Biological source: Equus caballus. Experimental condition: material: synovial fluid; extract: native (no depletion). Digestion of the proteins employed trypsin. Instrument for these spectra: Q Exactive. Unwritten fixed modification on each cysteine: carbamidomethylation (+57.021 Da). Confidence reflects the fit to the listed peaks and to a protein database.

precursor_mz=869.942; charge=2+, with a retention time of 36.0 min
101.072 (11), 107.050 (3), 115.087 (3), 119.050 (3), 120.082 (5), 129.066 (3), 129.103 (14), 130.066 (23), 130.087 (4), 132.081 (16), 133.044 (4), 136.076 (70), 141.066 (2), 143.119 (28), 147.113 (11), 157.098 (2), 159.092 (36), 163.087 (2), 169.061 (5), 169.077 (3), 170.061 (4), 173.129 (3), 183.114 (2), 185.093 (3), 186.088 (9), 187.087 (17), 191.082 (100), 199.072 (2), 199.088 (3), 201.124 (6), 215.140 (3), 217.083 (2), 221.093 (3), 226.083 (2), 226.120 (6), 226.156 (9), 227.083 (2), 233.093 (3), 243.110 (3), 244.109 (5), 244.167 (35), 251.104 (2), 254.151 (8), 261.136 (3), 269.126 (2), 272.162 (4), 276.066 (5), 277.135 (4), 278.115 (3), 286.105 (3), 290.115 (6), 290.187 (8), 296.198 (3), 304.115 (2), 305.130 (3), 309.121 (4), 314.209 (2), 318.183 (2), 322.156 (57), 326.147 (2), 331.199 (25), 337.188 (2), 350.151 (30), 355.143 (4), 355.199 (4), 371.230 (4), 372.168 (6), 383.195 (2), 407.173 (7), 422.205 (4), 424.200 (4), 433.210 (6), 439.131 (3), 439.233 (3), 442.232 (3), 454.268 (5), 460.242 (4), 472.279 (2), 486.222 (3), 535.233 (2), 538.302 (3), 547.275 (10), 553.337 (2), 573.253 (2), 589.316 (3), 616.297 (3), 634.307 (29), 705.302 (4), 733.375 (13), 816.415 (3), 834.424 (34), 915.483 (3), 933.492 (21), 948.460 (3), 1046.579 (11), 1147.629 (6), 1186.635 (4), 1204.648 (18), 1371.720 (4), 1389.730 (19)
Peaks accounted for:
101.07	immonium Q
129.10	y1-H2O
130.09	y1-NH3
136.08	immonium Y
147.11	y1
157.10	internal SP-CO
159.09	immonium W
173.13	internal VT-CO
183.11	internal VT-H2O
185.09	internal SP
186.09	internal GQ
199.07	internal SE-H2O
201.12	internal VT
215.14	internal TL
217.08	internal SE
226.16	y2-H2O
243.11	internal GQG
244.11	internal WG
244.17	y2
254.15	internal GTL-H2O
272.16	internal GTL
286.11	internal SSE-H2O
296.20	internal TLV-H2O
304.12	internal SSE
314.21	internal TLV
322.16	a2
331.20	y3
350.15	b2
371.23	internal GTLV
372.17	internal WGQ
407.17	b3
442.23	y4-H2O
460.24	y4
535.23	b4
547.28	y5
616.30	y6-H2O
634.31	y6
733.38	y7
816.42	y8-H2O
834.42	y8
915.48	y9-H2O
933.49	y9
1046.58	y10
1147.63	y11
1186.64	y12-H2O
1204.65	y12
1371.72	y14-H2O
1389.73	y14
Assignment: YWGQGTLVTVSSESPK [0.99]
Modifications: none
Formula: C78H119N19O26
Calculated monoisotopic mass: 1737.8574 Da
Bond coverage: 14 of 15
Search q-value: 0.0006
Observed mass: 1737.869 Da